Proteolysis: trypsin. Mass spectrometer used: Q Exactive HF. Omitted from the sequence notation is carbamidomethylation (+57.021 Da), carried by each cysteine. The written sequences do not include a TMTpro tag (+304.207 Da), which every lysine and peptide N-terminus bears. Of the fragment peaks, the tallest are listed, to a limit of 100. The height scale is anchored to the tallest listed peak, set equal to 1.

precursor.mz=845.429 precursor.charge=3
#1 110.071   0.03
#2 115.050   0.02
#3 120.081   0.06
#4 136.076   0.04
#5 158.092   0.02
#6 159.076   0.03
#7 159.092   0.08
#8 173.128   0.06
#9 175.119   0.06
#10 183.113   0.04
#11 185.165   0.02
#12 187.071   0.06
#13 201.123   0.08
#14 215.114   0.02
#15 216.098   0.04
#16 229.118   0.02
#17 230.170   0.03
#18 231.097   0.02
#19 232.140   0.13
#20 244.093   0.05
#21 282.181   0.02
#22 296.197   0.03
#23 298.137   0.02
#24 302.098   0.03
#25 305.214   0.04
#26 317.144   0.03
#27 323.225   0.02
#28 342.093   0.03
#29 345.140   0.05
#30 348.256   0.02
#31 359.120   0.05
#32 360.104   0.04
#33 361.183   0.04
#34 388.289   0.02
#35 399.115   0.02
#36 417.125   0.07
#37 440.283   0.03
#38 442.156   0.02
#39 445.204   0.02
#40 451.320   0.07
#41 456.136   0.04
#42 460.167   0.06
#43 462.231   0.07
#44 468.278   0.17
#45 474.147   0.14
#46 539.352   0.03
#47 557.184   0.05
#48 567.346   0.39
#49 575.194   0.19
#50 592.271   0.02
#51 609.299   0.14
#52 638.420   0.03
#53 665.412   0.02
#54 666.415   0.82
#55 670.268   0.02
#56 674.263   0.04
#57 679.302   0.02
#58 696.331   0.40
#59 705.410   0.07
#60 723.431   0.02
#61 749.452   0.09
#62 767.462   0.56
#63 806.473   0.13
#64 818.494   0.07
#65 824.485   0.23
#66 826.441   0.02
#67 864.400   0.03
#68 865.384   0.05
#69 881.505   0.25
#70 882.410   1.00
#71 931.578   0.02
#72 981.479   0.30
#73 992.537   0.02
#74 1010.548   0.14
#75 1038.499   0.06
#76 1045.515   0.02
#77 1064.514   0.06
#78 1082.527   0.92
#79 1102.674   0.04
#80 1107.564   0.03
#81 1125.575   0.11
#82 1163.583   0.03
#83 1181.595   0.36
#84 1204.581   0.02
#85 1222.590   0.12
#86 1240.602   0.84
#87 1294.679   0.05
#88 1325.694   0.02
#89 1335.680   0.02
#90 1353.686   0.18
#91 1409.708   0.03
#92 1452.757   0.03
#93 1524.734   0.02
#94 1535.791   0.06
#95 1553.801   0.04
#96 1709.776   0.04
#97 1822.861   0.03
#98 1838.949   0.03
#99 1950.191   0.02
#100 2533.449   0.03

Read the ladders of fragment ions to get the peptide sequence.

With a charge of 3+, the precursor at m/z 845.429 amounts to 2533.265 Da as a neutral molecule.

y series from the C-terminal end, starting value H2O + H+ (19.018):
y1 175.119: +156.101 = R
y2 232.140: +57.021 = G
y3 361.183: +129.043 = E
y4 462.231: +101.048 = T
y5 609.299: +147.068 = F
y6 696.331: +87.032 = S
y7 882.410: +186.079 = W
y8 981.479: +99.069 = V
y9 1082.527: +101.048 = T
y10 1181.595: +99.068 = V
y11 1294.679: +113.084 = L/I
y12 1409.708: +115.029 = D
y13 1524.734: +115.026 = D
The last y ion falls 1009.54 short of MH+, which corresponds to an unresolved gap

The b ladder begins at 1.007 (a proton) and is read from the N-terminus:
b1 468.278: +467.271 = Y with the terminal +304.21
b2 567.346: +99.068 = V
b3 666.415: +99.069 = V
b4 767.462: +101.047 = T
b5 824.485: +57.023 = G
b6 881.505: +57.020 = G
b7 1010.548: +129.043 = E
b8 1125.575: +115.027 = D
b9 1240.602: +115.027 = D
b10 1353.686: +113.084 = L/I
b11 1452.757: +99.071 = V
b12 1553.801: +101.044 = T
b14 1838.949: +285.148 = a gap consistent with E + R, or V + W

Peptide match YVVTGGEDDLVTVWSFTEGR; calc. mass 2533.266 Da. The steps do not tell L from I, so the letters chosen there are not shown by the ladders.

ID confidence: 99%
Labelled peaks: int. GG = 115.050; imm F = 120.081; imm Y = 136.076; y1-NH3 = 158.092; int. TG = 159.076; imm W = 159.092; int. VT-CO = 173.128; y1 = 175.119; int. VT-H2O = 183.113; int. GE = 187.071; int. VT = 201.123; y2-NH3 = 215.114; int. TGG = 216.098; int. DL = 229.118; int. TE = 231.097; y2 = 232.140; int. GGE = 244.093; int. GED = 302.098; cleaved tag = 305.214; int. EDD-H2O = 342.093; int. TGGE = 345.140; int. GGED = 359.120; int. EDD = 360.104; y3 = 361.183; int. GEDD = 417.125; a1 = 440.283; y4-NH3 = 445.204; y4 = 462.231; b1 = 468.278; a2 = 539.352; b2 = 567.346; y5-NH3 = 592.271; y5 = 609.299; a3 = 638.420; b3 = 666.415; y6-NH3 = 679.302; y6 = 696.331; b4-H2O = 749.452; b4 = 767.462; b5-H2O = 806.473; b5 = 824.485; y7-H2O = 864.400; y7-NH3 = 865.384; b6 = 881.505; y7 = 882.410; y8 = 981.479; b7-H2O = 992.537; b7 = 1010.548; y9-H2O = 1064.514; y9 = 1082.527; b8-H2O = 1107.564; b8 = 1125.575; y10-H2O = 1163.583; y10 = 1181.595; b9-H2O = 1222.590; b9 = 1240.602; y11 = 1294.679; a10 = 1325.694; b10-H2O = 1335.680; b10 = 1353.686; y12 = 1409.708; b11 = 1452.757; y13 = 1524.734; b12-H2O = 1535.791; b12 = 1553.801; b14 = 1838.949